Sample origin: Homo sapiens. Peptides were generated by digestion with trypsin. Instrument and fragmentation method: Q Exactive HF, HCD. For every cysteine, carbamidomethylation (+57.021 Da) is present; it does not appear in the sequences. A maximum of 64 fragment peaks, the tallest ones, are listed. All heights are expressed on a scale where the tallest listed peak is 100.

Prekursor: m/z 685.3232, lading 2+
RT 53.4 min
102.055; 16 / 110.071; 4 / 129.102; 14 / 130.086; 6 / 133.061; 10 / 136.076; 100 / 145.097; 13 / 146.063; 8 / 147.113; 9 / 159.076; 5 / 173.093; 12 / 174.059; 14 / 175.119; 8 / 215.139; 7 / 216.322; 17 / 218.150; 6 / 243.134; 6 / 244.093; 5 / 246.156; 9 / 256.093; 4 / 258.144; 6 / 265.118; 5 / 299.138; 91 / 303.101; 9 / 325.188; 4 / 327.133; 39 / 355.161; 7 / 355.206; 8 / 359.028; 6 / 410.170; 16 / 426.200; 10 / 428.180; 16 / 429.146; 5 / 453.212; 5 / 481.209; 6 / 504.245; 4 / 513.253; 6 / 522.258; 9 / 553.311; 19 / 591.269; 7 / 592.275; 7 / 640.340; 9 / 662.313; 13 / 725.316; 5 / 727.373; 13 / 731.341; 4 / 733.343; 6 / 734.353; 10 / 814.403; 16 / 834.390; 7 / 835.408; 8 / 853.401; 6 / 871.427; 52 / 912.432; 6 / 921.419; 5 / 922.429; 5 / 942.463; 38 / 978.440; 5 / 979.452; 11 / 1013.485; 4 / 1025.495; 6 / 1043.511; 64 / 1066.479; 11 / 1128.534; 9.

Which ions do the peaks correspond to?
y1 (147.113) | y2 (218.150) | y3 (355.206) | y5 (553.311) | y6 (640.340) | y7 (727.373) | y8 (814.403) | y9 (871.427) | y10 (942.463) | y11 (1043.511) | y11^2+ (522.258) | b2 (327.133) | b3 (428.180) | y1-18 (129.102) | y1-17 (130.086) | y11-18 (1025.495) | y11-18^2+ (513.253) | b3-18 (410.170) | b4-18 (481.209) | a2 (299.138) | TA-28 internal (145.097) | TA internal (173.093) | YT internal (265.118) | imm. H (110.071) | imm. Y (136.076)

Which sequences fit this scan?
YYTAGSSSPTHAK
Certainty: 0.99
Also possible: none found

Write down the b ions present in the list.
b2 and b3.

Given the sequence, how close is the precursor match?
The mass error is +0.6 ppm, as the calculated m/z is 685.3228.

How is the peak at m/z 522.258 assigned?
The signal at m/z 522.258 corresponds to y11^2+, namely the last 11 residues (TAGSSSPTHAK), charge 2+.